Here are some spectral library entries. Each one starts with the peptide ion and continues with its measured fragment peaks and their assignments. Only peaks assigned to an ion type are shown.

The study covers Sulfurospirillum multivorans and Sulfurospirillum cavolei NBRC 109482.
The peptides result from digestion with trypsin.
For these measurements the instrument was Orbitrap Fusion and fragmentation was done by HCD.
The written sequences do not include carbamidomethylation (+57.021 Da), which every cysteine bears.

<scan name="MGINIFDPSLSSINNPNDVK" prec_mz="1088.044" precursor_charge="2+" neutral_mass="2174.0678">
<mz>120.081 129.102 147.113 189.069 200.139 201.123 228.134 246.181 285.156 302.153 327.130 375.202 398.240 399.170 416.196 490.231 501.286 512.254 529.281 572.304 659.321 676.349 686.347 774.348 791.376 800.390 913.477 1000.507 1200.624 1287.656 1367.686 1384.708 1499.735 1646.802</mz>
<RelativeIntensity>7 12 9 9 24 11 35 8 20 16 8 6 14 12 62 8 33 19 40 43 6 10 15 8 22 27 7 16 9 10 10 100 26 28</RelativeIntensity>
<ion>"imm(F)" "y1-H2O" "y1" "b2" "int. IN-CO" "int. SL" "int. IN" "y2" "int. GIN" "b3" "int. PND" "int. NIF" "int. GINI" "b4-NH3" "b4" "int. NIFD" "a5" "b5-NH3" "b5" "y5" "b6-NH3" "b6" "y6" "b7-NH3" "b7" "y7" "y8" "y9" "y11" "y12" "y13-NH3" "y13" "y14" "y15"</ion>
</scan>
Confidence in the match: almost certain, 99%